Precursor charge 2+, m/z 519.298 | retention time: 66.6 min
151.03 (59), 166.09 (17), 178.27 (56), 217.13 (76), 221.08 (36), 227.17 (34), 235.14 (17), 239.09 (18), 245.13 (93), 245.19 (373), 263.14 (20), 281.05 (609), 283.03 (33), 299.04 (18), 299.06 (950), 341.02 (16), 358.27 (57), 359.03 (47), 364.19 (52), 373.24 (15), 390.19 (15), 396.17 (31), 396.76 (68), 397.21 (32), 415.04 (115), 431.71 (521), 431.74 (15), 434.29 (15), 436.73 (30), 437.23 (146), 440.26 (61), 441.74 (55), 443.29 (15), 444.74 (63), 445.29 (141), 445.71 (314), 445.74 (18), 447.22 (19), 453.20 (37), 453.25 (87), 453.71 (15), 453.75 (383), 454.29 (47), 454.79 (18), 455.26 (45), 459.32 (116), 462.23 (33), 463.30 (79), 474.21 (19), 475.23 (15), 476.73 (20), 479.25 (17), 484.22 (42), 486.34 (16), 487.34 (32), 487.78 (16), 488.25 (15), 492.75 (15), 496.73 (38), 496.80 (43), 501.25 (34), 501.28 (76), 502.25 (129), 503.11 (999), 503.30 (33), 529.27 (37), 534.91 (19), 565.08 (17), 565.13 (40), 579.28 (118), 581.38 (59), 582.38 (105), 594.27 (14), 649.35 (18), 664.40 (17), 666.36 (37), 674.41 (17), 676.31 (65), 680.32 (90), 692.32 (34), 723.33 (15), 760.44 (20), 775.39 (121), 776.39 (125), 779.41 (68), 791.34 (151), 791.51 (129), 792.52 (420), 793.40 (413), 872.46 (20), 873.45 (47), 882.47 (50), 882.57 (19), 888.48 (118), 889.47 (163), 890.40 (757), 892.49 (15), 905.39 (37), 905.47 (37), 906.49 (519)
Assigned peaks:
* 245.19 = y2+
* 358.27 = y3+
* 459.32 = y4+
* 674.41 = y6+
* 263.14 = b2+
* 364.19 = b3+
* 579.28 = b5+
* 680.32 = b6+
* 793.40 = b7+
* 906.49 = b8+
* 227.17 = y2-H2O+
* 245.13 = b2-H2O+
* 447.22 = b4-H2O+
* 775.39 = b7-H2O+
* 776.39 = b7-NH3+
* 888.48 = b8-H2O+
* 889.47 = b8-NH3+
* 235.14 = a2+
Assignment: VYTTNTILL, 0.99
Modified residues: none | Molecular formula: C48H80N10O15 | Calculated monoisotopic mass: 1036.5805 Da | Cleavages seen: 6 of 8 | From protein: Desmocollin-2 (DSC2, Q02487) | Protein positions: 79-87 | Observed mass: 1036.581 Da

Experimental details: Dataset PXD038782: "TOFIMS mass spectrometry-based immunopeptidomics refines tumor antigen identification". Source species: Homo sapiens. HLA class I and II immunoaffinity purification (W6/32, Tü39, L243); peptides analysed in technical replicates on nanoElute-timsTOF Pro in PASEF mode with CID, or on Ultimate 3000-Orbitrap Fusion Lumos with CID/HCD, 90 min gradient. Experimental condition: extract: HLA ligand immunoaffinity purification; method: Orbitrap Fusion Lumos DDA. Undigested sample; no protease applied. Dissociation method: CID.